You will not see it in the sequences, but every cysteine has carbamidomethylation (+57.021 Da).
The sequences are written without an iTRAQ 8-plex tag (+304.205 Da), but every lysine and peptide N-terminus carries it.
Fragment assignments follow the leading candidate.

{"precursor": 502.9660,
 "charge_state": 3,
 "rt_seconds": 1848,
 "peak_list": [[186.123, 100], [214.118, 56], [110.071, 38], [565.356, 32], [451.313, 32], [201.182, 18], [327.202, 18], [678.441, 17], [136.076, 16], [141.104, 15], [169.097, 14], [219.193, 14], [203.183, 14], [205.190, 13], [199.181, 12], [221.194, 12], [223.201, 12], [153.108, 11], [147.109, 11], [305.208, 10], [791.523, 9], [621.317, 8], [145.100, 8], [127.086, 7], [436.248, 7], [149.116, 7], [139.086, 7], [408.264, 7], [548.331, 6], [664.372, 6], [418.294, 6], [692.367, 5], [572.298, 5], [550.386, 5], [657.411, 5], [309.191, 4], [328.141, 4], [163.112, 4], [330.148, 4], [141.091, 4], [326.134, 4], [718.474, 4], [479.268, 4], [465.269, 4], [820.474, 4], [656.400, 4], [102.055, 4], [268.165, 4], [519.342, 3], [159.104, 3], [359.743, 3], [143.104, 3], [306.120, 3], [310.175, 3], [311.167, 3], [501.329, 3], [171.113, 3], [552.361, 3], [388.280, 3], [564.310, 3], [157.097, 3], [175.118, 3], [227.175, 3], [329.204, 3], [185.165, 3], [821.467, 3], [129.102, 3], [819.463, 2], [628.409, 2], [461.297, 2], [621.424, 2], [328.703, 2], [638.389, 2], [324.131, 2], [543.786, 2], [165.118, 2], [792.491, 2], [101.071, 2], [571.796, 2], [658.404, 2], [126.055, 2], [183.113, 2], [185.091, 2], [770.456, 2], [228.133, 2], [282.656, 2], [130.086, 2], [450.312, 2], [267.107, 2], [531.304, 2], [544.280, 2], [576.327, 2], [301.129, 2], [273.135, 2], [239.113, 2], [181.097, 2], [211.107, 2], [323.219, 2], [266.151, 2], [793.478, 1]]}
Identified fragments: y(1) +K = 451.313; y(2) +V = 550.386; y(3) +A = 621.424; y(4) +P = 718.474; y(4)^2+ = 359.743; y(5)^2+ +P = 408.264; b(1) +M = 436.248; b(2) +Q = 564.310; b(4) +GA = 692.367; a(4) = 664.372; immonium Q = 101.071
Assignment: MQGAPPAVK
Confidence: good
Could also be: none
PTMs: only the fixed ones
Chemical formula: C53[13C]14H115N17[15N]2O17S
Bonds covered: 7 of 8
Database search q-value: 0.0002
From protein: UDENN domain-containing protein (A0A8C2PDD2)
Precursor neutral mass: 1505.876 Da
Residues the ladder does not order: G3-A4

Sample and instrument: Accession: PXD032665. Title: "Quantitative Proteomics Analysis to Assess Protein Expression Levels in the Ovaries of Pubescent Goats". The sample was taken from Capra hircus. Sample details: strain: Anhui white goat; material: ovary; itraq mix: prepubertal and pubertal ovaries. Peptides were produced with trypsin as the protease. Measurements were performed with Q Exactive HF as the instrument.